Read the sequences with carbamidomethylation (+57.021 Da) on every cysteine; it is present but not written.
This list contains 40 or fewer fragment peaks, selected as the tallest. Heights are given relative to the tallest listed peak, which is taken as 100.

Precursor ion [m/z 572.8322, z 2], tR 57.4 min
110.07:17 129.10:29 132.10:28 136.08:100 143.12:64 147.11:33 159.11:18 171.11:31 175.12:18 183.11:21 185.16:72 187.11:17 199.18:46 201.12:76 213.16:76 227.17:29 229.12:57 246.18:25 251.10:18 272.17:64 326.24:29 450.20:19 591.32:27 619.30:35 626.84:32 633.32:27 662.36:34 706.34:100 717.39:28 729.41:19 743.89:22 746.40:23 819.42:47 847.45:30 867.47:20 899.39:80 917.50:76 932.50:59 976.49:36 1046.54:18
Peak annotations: 129.10 y1-H2O | 147.11 y1 | 185.16 a2 | 187.11 y2-NH3 | 213.16 b2 | 326.24 b3 | 619.30 y7 | 706.34 y8 | 819.42 y9 | 932.50 y10
Proposed sequence: LVLISGPSSSGK
Confidence: probable, 90%
PTMs: none
Matched intensity: 31%
Measured neutral mass: 1143.650 Da
Order not fixed by the main ion series: L1-V2, G6-G11
Another precursor seems to contribute: AVETLEDTLR [z=2] - 171.11 b2 | 175.12 y1 | 633.32 y5 | 746.40 y6 | 847.45 y7 | 976.49 y8

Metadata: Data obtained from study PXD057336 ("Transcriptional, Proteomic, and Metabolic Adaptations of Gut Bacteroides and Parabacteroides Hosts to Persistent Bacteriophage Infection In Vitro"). Cleaved with trypsin. Instrument and fragmentation method: Orbitrap Exploris 480, HCD.